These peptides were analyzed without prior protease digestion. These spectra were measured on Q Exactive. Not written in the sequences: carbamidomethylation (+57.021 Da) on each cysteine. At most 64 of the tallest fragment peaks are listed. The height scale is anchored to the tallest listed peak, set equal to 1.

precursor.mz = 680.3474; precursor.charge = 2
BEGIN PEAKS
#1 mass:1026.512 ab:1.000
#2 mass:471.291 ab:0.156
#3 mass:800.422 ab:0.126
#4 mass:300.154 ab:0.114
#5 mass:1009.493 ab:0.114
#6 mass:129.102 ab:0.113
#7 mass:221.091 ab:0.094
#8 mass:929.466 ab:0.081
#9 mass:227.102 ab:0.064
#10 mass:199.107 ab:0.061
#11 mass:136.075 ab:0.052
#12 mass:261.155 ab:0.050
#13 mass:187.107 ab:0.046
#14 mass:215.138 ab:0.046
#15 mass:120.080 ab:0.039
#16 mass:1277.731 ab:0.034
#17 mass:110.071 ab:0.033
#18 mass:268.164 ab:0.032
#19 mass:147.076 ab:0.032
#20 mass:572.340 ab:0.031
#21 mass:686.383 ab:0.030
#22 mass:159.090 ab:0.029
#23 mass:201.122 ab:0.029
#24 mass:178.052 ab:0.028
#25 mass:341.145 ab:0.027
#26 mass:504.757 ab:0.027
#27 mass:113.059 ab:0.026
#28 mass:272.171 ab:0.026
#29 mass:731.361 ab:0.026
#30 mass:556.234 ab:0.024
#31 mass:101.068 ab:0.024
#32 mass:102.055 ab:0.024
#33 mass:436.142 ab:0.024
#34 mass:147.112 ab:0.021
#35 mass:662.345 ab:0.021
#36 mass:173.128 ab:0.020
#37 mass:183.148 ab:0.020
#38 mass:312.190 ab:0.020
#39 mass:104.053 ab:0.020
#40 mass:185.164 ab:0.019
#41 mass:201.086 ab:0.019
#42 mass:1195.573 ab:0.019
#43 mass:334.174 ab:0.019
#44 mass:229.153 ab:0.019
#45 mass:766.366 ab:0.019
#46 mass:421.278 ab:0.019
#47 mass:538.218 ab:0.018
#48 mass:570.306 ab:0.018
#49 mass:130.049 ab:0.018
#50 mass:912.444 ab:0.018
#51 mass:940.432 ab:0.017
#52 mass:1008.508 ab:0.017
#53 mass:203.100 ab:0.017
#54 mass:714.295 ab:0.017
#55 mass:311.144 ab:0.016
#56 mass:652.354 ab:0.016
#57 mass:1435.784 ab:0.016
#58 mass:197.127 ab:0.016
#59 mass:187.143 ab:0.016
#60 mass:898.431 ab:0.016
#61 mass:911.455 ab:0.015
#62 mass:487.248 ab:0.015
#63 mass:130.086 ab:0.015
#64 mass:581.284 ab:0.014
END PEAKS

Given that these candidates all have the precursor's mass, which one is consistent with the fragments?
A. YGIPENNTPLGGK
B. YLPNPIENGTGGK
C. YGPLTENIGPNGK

A, peptide YGIPENNTPLGGK. b and y ions matched in the spectrum: 11 for A, 2 for B and 4 for C.

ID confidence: confident
Identified fragments: 102.055 immonium E, 129.102 y1-18, 130.086 y1-17, 136.075 immonium Y, 147.112 y1, 187.107 y2-17, 199.107 int(TP), 221.091 b2, 227.102 int(PE), 261.155 y3, 268.164 int(GIP), 312.190 int(TPL), 334.174 b3, 341.145 int(PEN), 471.291 y5, 504.757 y10-18^2+, 556.234 int(PENNT), 570.306 y11^2+, 572.340 y6, 686.383 y7, 800.422 y8, 911.455 y9-18, 912.444 y9-17, 929.466 y9, 1008.508 y10-18, 1009.493 y10-17, 1026.512 y10, 1195.573 b12-18